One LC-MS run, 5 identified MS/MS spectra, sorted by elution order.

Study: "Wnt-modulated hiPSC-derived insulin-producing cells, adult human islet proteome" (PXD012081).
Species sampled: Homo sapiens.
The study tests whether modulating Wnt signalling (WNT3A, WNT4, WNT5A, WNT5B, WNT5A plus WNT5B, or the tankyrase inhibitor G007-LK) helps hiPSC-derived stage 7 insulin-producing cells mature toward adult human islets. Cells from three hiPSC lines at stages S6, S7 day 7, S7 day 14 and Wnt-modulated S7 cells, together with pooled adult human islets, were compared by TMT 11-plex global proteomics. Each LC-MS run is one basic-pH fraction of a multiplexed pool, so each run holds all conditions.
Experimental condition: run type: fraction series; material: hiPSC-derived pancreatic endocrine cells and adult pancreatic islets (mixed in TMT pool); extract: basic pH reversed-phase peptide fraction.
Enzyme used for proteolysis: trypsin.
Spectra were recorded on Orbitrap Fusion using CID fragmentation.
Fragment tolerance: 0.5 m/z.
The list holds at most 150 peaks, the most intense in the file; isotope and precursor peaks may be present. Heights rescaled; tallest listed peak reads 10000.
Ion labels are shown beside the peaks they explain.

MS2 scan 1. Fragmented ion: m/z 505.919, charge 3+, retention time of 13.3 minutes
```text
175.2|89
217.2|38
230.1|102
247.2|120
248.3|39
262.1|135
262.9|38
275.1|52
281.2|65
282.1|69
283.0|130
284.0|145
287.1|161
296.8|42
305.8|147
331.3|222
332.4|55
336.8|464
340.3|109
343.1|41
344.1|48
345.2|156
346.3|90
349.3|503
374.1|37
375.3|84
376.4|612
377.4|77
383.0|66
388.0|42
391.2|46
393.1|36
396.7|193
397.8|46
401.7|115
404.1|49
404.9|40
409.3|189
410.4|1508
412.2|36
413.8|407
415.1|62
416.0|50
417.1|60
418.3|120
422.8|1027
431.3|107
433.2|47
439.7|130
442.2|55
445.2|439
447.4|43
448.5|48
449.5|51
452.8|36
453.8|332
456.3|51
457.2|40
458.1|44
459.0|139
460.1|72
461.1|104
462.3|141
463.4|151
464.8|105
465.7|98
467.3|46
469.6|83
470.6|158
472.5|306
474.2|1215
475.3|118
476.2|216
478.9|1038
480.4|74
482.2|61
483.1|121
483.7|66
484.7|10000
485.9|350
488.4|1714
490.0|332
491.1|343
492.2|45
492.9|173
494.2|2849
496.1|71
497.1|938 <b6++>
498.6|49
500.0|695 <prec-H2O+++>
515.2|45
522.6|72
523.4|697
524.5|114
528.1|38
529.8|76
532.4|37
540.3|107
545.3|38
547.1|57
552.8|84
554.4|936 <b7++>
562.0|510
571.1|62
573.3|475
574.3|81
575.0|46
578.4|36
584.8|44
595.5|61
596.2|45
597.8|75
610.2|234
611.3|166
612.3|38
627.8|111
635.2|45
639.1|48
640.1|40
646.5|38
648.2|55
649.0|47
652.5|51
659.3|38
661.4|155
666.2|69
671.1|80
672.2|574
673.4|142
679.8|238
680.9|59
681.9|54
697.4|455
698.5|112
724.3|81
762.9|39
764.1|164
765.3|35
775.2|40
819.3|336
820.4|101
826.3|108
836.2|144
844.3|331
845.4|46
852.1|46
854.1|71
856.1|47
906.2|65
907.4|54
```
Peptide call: [+229.1629]-YRNELSDM[+15.9949]SR - very likely, 90%
Intensity explained: 6%; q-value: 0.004; Protein match: Huntingtin-interacting protein 1 (HIP1, O00291); Location: 117-126; Protein's organism: Homo sapiens; Measured neutral mass: 1514.735 Da

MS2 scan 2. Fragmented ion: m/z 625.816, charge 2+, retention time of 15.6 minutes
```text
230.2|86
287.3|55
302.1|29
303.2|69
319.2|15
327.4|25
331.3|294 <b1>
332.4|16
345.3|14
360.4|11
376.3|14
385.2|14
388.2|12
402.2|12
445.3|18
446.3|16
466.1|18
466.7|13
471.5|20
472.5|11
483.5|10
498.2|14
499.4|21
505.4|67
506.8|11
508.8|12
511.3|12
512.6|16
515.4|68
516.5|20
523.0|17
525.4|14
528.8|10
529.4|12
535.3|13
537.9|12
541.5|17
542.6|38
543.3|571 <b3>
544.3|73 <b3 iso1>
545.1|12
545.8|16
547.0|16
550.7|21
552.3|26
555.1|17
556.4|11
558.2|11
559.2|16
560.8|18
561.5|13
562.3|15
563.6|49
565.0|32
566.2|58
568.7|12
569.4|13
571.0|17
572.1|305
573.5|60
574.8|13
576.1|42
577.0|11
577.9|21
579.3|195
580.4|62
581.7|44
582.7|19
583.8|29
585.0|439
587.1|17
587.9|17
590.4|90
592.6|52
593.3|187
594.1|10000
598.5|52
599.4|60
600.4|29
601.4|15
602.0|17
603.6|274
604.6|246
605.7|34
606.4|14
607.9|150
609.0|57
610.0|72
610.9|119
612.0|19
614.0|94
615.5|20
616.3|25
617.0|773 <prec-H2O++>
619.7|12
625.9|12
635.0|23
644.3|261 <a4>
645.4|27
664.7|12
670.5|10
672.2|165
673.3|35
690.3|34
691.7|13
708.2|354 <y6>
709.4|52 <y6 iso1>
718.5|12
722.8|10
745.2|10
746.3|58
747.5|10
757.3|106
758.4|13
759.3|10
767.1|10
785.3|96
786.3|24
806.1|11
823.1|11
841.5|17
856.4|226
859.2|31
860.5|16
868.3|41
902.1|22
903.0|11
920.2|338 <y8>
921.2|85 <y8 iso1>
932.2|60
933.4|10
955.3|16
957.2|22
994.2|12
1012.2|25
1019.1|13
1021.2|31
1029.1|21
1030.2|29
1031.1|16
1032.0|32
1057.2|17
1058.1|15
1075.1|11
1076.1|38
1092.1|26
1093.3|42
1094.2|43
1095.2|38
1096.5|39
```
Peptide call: [+229.1629]-TPDEIM[+15.9949]SGR - very likely, 90%
Intensity explained: 15%; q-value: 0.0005; Protein match: Transcription factor ETV6 (ETV6, P41212); Location: 422-430; Protein's organism: Homo sapiens; Measured neutral mass: 1249.617 Da

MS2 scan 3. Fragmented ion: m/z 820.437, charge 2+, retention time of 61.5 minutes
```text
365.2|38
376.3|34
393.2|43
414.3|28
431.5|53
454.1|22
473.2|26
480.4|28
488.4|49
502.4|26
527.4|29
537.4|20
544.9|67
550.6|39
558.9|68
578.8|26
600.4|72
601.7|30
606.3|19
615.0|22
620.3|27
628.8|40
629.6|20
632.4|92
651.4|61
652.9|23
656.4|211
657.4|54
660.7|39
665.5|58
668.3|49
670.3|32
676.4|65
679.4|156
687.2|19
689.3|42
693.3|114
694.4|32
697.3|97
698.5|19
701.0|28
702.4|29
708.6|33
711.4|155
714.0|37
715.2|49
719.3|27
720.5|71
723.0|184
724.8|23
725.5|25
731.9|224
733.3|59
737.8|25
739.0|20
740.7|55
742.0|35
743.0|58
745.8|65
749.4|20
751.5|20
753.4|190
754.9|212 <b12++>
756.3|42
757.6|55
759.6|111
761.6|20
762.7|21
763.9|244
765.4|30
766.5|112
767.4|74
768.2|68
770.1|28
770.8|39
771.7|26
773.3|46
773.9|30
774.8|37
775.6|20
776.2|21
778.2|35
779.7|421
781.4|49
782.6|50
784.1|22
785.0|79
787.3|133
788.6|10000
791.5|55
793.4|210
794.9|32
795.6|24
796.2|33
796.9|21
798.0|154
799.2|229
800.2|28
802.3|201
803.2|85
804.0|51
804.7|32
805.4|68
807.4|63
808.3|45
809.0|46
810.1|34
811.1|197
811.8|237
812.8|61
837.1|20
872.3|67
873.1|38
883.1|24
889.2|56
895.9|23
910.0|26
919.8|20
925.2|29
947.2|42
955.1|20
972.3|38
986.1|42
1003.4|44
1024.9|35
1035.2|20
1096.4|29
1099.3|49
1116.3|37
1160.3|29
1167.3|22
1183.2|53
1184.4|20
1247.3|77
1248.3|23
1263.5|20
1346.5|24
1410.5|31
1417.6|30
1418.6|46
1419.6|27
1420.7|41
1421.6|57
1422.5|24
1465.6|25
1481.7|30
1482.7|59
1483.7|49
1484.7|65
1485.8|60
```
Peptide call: [+229.1629]-YSGRPVNLM[+15.9949]GTSL - very likely, 90%
Intensity explained: 1%; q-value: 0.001; Protein match: CDK5 regulatory subunit-associated protein 3 (CDK5RAP3, Q96JB5); Location: 494-506; Protein's organism: Homo sapiens; Measured neutral mass: 1638.859 Da

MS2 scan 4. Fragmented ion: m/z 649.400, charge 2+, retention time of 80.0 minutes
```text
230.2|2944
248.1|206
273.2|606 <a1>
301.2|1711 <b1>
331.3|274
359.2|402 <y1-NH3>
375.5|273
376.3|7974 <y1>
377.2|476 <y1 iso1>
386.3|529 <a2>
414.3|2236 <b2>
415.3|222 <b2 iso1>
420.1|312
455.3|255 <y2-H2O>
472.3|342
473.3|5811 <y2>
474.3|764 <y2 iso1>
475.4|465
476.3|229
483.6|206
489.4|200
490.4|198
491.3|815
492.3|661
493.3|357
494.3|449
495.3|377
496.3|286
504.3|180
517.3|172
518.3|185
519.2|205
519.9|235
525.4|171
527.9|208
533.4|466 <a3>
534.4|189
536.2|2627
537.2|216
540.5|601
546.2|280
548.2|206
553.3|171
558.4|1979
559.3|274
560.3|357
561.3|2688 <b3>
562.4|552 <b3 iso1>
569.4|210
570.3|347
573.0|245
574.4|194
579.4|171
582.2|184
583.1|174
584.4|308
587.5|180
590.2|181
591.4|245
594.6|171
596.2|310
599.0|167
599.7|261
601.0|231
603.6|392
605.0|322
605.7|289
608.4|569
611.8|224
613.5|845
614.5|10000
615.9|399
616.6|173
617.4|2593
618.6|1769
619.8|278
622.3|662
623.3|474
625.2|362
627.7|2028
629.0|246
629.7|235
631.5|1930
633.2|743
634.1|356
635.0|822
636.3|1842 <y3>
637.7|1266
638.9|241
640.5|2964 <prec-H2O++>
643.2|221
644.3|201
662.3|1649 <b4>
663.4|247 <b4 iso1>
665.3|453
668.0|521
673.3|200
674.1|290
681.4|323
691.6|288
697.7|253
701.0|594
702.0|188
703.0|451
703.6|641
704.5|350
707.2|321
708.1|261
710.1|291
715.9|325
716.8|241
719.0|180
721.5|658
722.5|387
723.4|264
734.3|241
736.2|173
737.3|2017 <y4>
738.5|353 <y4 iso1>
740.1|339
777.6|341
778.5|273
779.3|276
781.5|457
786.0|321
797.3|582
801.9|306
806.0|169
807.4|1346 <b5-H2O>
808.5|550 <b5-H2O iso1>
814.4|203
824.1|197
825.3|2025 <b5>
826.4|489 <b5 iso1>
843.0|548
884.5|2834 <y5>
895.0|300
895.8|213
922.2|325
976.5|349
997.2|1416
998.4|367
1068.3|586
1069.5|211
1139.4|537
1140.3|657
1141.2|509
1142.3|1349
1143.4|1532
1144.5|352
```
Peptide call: [+229.1629]-ALFTYPK[+229.1629] - near certain, 99%
Intensity explained: 37%; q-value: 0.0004; Protein match: Anaphase-promoting complex subunit 16 (ANAPC16, Q96DE5); Location: 34-40; Protein's organism: Homo sapiens; Measured neutral mass: 1296.785 Da

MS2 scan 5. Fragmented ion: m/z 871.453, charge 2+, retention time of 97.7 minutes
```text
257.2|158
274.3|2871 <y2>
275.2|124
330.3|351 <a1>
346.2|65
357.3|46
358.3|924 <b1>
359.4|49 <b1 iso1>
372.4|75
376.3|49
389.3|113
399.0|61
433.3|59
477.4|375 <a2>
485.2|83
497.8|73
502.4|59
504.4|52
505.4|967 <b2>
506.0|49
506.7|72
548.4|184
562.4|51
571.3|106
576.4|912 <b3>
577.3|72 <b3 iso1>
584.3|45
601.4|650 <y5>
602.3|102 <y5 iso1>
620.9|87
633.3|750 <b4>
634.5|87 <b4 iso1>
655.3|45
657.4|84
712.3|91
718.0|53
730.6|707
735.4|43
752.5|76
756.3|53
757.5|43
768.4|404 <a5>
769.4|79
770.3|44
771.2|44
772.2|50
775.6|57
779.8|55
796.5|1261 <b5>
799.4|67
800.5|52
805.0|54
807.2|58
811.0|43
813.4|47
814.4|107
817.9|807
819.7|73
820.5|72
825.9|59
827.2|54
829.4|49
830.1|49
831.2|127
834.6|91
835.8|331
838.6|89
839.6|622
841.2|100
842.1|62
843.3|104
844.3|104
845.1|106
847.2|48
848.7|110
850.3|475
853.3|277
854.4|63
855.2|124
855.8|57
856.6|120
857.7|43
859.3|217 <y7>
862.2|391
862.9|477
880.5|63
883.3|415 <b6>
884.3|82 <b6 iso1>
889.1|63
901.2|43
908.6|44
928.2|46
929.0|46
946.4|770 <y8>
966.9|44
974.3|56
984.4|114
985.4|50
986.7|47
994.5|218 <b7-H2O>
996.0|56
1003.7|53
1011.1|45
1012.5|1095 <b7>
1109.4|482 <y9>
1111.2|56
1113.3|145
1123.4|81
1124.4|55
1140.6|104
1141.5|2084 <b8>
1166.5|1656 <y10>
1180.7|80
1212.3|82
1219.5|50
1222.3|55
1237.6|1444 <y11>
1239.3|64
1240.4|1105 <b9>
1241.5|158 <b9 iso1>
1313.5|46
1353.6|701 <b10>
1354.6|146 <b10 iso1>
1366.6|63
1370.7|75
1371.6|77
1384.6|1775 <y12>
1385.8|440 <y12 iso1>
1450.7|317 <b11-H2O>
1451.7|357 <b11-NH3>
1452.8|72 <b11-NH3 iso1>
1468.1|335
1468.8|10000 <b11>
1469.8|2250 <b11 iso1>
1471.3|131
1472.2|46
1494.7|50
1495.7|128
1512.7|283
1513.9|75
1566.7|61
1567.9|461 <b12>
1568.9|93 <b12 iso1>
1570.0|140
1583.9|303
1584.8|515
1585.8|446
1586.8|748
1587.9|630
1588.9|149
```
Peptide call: [+229.1629]-QFAGYSEEVLDVR - near certain, 99%
Intensity explained: 71%; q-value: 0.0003; Protein match: Transducin beta-like protein 3 (TBL3, Q12788); Location: 329-341; Protein's organism: Homo sapiens; Measured neutral mass: 1740.891 Da